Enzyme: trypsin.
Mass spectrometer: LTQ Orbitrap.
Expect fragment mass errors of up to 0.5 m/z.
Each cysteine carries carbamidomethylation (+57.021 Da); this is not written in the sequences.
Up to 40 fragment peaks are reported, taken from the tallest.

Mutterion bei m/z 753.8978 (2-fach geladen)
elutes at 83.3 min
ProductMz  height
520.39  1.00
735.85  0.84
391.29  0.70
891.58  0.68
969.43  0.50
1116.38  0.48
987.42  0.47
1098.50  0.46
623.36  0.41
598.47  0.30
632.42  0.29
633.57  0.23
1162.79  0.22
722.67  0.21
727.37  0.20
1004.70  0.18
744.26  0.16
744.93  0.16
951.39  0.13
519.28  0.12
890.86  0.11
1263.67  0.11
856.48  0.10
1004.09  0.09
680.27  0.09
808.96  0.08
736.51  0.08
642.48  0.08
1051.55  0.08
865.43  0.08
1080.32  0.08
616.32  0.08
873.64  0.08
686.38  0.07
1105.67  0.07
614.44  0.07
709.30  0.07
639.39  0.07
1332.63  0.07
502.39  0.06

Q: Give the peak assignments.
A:
391.29: y3
520.39: y4
891.58: y7
1004.70: y8
1105.67: y9
1162.79: y10
1263.67: y11
632.42: y11^2+
987.42: b9
1116.38: b10
502.39: y4-H2O
873.64: y7-H2O
727.37: b7-H2O
856.48: b8-H2O
969.43: b9-H2O
1098.50: b10-H2O
744.93: prec-H2O^2+

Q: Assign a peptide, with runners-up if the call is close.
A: GWTGTIEEIEPLR[+6.0201] (prob. 0.99)

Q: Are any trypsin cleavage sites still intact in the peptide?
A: Zero missed sites.